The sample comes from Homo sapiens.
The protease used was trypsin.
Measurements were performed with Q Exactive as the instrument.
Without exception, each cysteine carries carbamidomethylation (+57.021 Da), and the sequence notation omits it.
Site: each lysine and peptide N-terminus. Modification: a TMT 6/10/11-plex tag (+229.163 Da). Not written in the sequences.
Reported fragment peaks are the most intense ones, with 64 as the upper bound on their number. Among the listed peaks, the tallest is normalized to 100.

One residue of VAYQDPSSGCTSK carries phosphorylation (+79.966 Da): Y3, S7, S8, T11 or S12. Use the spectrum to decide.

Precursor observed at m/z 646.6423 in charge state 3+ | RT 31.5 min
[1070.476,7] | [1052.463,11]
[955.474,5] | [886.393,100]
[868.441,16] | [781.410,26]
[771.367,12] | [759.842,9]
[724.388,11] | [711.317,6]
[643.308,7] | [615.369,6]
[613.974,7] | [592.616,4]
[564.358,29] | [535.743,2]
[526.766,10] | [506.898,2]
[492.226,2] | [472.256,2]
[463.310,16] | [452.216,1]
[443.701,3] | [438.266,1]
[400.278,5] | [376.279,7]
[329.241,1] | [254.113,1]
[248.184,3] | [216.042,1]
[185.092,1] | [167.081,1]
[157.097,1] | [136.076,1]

Site = Y3; peptide = VAY(ph)QDPSSGCTSK. Fits Y3, not S7: y8++ at 526.766, b4+ at 771.367 and b5+ at 886.393. A modification at Y3 accounts for b4+ at 771.367, y6+ at 868.441 and b5+ at 886.393, whereas one at S8 does not. It is Y3, and not T11, that fits y3+ at 564.358, y5+ at 781.410 and b5+ at 886.393.

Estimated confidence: firm, 99%
Labelled peaks: [(136.076, "imm. Y"), (157.097, "int PS-CO"), (167.081, "int PS-H2O"), (185.092, "int PS"), (216.042, "imm. Y(ph)"), (329.241, "b1+"), (376.279, "y1+"), (400.278, "b2+"), (463.310, "y2+"), (526.766, "y8++"), (564.358, "y3+"), (643.308, "b3+"), (724.388, "y4+"), (771.367, "b4+"), (781.410, "y5+"), (868.441, "y6+"), (886.393, "b5+"), (955.474, "y7+"), (1052.463, "b7-H2O+"), (1070.476, "b7+")]